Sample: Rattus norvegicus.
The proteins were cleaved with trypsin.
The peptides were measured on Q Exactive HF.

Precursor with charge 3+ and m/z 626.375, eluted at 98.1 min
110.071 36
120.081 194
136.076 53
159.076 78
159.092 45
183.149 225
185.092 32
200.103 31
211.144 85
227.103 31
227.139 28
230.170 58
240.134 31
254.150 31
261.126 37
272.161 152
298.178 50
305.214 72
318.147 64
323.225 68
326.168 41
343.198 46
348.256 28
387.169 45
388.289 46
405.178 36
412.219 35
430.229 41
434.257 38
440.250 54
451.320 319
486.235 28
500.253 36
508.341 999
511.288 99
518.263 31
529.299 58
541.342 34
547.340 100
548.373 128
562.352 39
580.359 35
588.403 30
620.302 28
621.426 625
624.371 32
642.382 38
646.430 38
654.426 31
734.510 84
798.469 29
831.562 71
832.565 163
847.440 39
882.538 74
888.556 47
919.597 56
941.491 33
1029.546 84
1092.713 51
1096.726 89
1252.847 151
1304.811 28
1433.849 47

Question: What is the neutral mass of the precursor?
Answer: 1876.103 Da, where the mass equals 3 times (m/z − 1.00728).

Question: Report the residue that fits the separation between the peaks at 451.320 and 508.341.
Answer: Gap: 57.021 | Match: glycine (G) | Residue mass: 57.021

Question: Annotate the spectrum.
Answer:
mz,ion
508.341,y2
621.426,y3
451.320,y1
183.149,PI-CO internal
272.161,b3
511.288,b6-H2O
211.144,PI internal
734.510,y4
159.076,b2
305.214,whole tag
831.562,y5
318.147,IM(ox)G internal
529.299,b6
298.178,LSP internal
343.198,b4
430.229,b5
642.382,b7
261.126,IM(ox) internal
405.178,M(ox)GLS internal
412.219,b5-H2O
185.092,SP internal
624.371,b7-H2O
254.150,b3-H2O

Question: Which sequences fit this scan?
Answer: {"SALASVIM(ox)GLSPILGK(tmtpro)": 0.99}